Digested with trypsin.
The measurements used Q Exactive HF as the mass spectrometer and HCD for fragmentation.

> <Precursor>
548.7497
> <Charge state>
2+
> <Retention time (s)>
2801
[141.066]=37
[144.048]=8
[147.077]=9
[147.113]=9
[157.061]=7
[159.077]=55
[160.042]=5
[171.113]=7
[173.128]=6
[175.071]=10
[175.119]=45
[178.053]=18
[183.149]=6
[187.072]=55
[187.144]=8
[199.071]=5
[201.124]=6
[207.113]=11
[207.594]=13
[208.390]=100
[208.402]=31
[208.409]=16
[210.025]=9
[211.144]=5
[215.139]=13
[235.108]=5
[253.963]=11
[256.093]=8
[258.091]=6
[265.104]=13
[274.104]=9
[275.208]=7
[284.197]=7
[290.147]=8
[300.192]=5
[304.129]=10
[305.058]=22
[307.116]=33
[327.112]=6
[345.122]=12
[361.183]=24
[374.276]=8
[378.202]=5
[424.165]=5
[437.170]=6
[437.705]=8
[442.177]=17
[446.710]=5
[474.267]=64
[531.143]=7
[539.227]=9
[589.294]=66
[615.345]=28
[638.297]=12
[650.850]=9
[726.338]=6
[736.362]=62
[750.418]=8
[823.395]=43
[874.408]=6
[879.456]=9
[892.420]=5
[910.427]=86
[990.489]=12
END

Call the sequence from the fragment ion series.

Given a precursor m/z of 548.7497 and a charge of 2+, the neutral mass equals 1095.485 Da.

y series, read from the C-terminus, starting from water plus a proton (19.018):
y1 175.119: +156.101 = R
y2 290.147: +115.028 = D
y3 361.183: +71.036 = A
y4 474.267: +113.084 = L/I
y5 589.294: +115.027 = D
y6 736.362: +147.068 = F
y7 823.395: +87.033 = S
y8 910.427: +87.032 = S
The gap from the last y ion to the whole peptide (MH+) is 186.07, which corresponds to tentatively W, or A + D, or E + G, order unknown

b series, N-terminal residue first, counted from a proton (1.007):
b 187.072: +186.065 = tentatively W, or A + D, or E + G, order unknown
b 274.104: +87.032 = S

So far the sequence reads [186.065]SSFDLADR, with masses in place of the unread parts. I and L are not distinguished.

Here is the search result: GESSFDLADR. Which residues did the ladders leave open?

GE weighs 186.064, for the gap of 186.065.
The peptide's calculated mass is 1095.483 Da.

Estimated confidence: 99%
Fragment matches:
- internal SS-CO, 147.077
- internal SS-H2O, 157.061
- a2, 159.077
- internal SS, 175.071
- y1, 175.119
- b2, 187.072
- internal SF-CO, 207.113
- internal SF, 235.108
- b3-H2O, 256.093
- b3, 274.104
- y2, 290.147
- y3, 361.183
- internal SSFD, 437.170
- y8-H2O 2+, 446.710
- y4, 474.267
- y5, 589.294
- y6, 736.362
- y7, 823.395
- y8-H2O, 892.420
- y8, 910.427